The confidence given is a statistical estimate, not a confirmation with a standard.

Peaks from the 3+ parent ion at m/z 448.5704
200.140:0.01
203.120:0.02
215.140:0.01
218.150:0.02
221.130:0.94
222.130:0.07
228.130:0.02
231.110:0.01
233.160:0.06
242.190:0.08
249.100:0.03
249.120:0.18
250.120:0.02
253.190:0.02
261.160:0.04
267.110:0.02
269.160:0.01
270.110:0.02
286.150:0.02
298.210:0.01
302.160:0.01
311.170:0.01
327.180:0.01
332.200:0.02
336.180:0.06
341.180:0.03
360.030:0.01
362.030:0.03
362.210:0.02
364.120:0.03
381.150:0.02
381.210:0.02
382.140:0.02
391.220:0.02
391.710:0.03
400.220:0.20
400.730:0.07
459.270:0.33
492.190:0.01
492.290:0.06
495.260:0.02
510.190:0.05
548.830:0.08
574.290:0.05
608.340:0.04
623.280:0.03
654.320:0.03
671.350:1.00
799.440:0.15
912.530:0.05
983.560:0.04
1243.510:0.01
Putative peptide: EHDQLLLNYAK 0.90
PTMs: none
Elemental formula: C60H94N16O19
Error: +0.9 ppm
Explained intensity: 7%
Cleavages seen: 8 of 10
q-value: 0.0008
Order not shown by the fragments: E1-H2, A10-K11
Matched peaks:
200.140	y2-H2O
218.150	y2
249.100	b2-H2O
267.110	b2
364.120	b3-H2O
381.210	y3
382.140	b3
492.190	b4-H2O
495.260	y4
510.190	b4
608.340	y5
623.280	b5

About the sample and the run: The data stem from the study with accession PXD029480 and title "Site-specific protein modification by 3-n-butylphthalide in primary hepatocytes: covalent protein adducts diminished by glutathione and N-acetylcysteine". The sample was sourced from Rattus norvegicus. The enzyme used for digestion was trypsin. These spectra were measured on Q Exactive HF-X.